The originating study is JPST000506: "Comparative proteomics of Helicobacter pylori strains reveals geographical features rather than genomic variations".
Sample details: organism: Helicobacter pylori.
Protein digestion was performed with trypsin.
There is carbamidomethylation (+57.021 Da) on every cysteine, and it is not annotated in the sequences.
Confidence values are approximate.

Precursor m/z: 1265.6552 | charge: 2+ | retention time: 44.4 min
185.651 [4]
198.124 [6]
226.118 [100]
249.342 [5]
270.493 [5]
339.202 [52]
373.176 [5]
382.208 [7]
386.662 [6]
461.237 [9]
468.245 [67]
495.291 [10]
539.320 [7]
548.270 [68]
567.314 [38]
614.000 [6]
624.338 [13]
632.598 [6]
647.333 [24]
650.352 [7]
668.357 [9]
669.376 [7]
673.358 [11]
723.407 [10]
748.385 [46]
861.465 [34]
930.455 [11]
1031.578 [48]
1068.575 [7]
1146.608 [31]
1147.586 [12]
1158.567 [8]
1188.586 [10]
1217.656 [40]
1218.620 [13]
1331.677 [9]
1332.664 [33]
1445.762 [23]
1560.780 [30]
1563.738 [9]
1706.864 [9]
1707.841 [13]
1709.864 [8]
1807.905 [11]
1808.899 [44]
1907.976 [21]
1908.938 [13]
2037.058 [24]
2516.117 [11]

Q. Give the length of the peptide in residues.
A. A total of 24 residues.

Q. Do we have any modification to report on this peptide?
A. None.

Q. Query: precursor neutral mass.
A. The value is 2529.296 Da, the product of (m/z − 1.00728) and 2.

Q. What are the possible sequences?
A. GVPQIEVTFDIDANGILTVSAQDK (confidence 99%)

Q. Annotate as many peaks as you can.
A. 339.20 int(PQI) | 373.18 y3-NH3 | 382.21 b4 | 461.24 y4 | 468.25 int(PQIE) | 495.29 b5 | 548.27 y5 | 567.31 int(PQIEV) | 624.34 b6 | 647.33 y6 | 668.36 int(PQIEVT) | 723.41 b7 | 748.39 y7 | 861.47 y8 | 1031.58 y10 | 1331.68 y13 | 1706.86 y16 | 1707.84 y16+i | 1807.91 y17

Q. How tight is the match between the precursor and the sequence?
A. The expected m/z is 1265.6554, making the error -0.2 ppm.

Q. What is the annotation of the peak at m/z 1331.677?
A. m/z 1331.677, ion y13, the last 13 residues (DANGILTVSAQDK), charge 1+.

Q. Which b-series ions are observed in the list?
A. b4, b5, b6 and b7.

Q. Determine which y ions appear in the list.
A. y4, y5, y6, y7, y8, y10, y13, y16 and y17.